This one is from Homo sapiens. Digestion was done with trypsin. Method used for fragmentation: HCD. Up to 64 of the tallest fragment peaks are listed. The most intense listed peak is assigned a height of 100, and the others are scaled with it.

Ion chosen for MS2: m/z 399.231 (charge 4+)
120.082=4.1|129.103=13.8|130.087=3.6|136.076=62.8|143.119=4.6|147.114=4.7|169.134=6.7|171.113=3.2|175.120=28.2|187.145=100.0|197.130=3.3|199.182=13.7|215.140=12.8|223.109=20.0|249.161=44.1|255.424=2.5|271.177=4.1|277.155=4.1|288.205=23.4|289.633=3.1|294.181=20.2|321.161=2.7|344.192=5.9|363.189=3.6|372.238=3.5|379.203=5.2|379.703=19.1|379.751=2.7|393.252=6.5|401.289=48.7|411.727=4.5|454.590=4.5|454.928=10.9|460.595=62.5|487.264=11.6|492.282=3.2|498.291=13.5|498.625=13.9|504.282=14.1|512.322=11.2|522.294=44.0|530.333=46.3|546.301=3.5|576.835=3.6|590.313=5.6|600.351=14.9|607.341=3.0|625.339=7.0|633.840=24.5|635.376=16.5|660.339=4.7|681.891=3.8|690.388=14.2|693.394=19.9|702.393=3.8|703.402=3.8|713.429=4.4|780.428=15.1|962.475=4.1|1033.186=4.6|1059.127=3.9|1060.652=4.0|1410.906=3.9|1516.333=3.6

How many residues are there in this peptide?
Number of residues: 13.

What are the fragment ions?
187.15 a(2); 136.08 immonium Y; 460.60 y(11)³⁺; 401.29 y(3); 530.33 y(4); 175.12 y(1); 633.84 y(10)²⁺; 288.21 y(2); 693.39 y(5); 780.43 y(6); 690.39 y(11)²⁺; 498.63 y(12)³⁺ 13C; 498.29 y(12)³⁺; 215.14 b(2); 487.26 internal DRSK; 512.32 y(4)-H2O; 625.34 y(10)-NH3²⁺; 271.18 y(2)-NH3; 372.24 internal RSK; 197.13 b(2)-H2O

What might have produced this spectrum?
TLLDRSKSYELIR (very strong, 99%)